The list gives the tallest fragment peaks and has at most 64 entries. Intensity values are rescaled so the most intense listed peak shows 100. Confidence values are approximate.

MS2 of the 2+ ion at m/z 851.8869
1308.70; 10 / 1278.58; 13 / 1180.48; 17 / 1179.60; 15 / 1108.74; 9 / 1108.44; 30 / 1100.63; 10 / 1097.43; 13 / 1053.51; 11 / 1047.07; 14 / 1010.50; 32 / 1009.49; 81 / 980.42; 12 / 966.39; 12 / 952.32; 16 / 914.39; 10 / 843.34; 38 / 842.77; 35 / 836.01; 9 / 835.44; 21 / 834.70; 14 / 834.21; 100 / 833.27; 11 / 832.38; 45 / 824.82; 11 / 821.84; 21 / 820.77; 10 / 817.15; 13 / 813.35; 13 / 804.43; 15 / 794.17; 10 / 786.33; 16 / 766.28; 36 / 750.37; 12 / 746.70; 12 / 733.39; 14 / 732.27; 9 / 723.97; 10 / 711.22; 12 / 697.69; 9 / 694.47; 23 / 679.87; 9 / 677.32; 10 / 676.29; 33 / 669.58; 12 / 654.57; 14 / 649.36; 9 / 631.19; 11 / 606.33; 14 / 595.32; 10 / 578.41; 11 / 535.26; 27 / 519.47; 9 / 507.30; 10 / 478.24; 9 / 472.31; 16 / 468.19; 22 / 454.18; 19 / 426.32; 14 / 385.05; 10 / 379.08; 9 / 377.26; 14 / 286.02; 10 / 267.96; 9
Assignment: YGATMAVGVSC[Carbamidomethyl]AGTAMR
P(correct): 0.99
Mods: carbamidomethylation on C11
Elemental formula: C69H115N21O23S3
Calculated monoisotopic mass: 1701.7637 Da
Matched intensity: 40%
Bonds covered: 9 of 16
Protein: 26S proteasome regulatory subunit RPN2 C-terminal domain-containing protein (AB1Y20_019480, A0AB34JV60)
Fragment assignments:
1308.70; 10 ? / 1278.58; 13 ? / 1180.48; 17 ? / 1179.60; 15 y12 / 1108.74; 9 ? / 1108.44; 30 y11 / 1100.63; 10 ? / 1097.43; 13 b11 / 1053.51; 11 ? / 1047.07; 14 ? / 1010.50; 32 y10 13C / 1009.49; 81 y10 / 980.42; 12 ? / 966.39; 12 ? / 952.32; 16 y9 / 914.39; 10 ? / 843.34; 38 ? / 842.77; 35 parent-H2O 2+ / 836.01; 9 ? / 835.44; 21 ? / 834.70; 14 ? / 834.21; 100 ? / 833.27; 11 b9-H2O 13C / 832.38; 45 b9-H2O / 824.82; 11 ? / 821.84; 21 ? / 820.77; 10 ? / 817.15; 13 ? / 813.35; 13 ? / 804.43; 15 ? / 794.17; 10 ? / 786.33; 16 ? / 766.28; 36 y7 / 750.37; 12 ? / 746.70; 12 ? / 733.39; 14 ? / 732.27; 9 ? / 723.97; 10 ? / 711.22; 12 ? / 697.69; 9 ? / 694.47; 23 b7 / 679.87; 9 ? / 677.32; 10 b7-H2O 13C / 676.29; 33 b7-H2O / 669.58; 12 ? / 654.57; 14 ? / 649.36; 9 ? / 631.19; 11 ? / 606.33; 14 y6 / 595.32; 10 b6 / 578.41; 11 ? / 535.26; 27 y5 / 519.47; 9 ? / 507.30; 10 ? / 478.24; 9 y4 / 472.31; 16 ? / 468.19; 22 ? / 454.18; 19 ? / 426.32; 14 ? / 385.05; 10 ? / 379.08; 9 ? / 377.26; 14 y3 / 286.02; 10 ? / 267.96; 9 ?

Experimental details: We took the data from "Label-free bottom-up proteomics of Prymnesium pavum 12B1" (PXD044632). The biological material was derived from Prymnesium parvum. The sample: strain: 12B1; material: lyophilized cell pellet; extract: tryptic peptides (urea/SDS lysate). Digestion of the proteins employed trypsin. These are CID spectra acquired on Orbitrap Fusion. Fragments were measured at unit resolution, so match them within 0.5 m/z.